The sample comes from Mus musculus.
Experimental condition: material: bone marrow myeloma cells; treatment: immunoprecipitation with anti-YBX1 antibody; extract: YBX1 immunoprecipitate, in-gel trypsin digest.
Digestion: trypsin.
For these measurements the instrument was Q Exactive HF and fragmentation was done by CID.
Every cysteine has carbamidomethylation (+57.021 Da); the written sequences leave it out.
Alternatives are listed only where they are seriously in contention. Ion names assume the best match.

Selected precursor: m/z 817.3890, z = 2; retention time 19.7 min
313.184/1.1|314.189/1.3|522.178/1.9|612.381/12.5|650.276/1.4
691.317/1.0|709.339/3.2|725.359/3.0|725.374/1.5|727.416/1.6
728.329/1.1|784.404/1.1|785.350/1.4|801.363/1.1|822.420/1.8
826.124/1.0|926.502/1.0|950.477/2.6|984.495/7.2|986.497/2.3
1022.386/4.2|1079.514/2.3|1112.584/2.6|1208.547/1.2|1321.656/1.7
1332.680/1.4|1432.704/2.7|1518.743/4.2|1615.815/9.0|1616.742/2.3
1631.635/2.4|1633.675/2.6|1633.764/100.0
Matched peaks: y5 (612.381), y6 (727.416), y8 (984.495), y9 (1112.584), y11 (1332.680), y13 (1518.743), b5 (522.178), b6 (650.276), b9 (1022.386), parent (1633.764)
Sequence: DGEGYKPCDPQVIR
Match probability: 0.90
Elemental formula: C69H108N20O24S; Calculated monoisotopic mass: 1632.7566 Da; Error: +4.2 ppm; Intensity explained: 74%; Bonds covered: 6 of 13; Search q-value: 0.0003; Measured neutral mass: 1632.763 Da; Peptide ends: one end was not made by the enzyme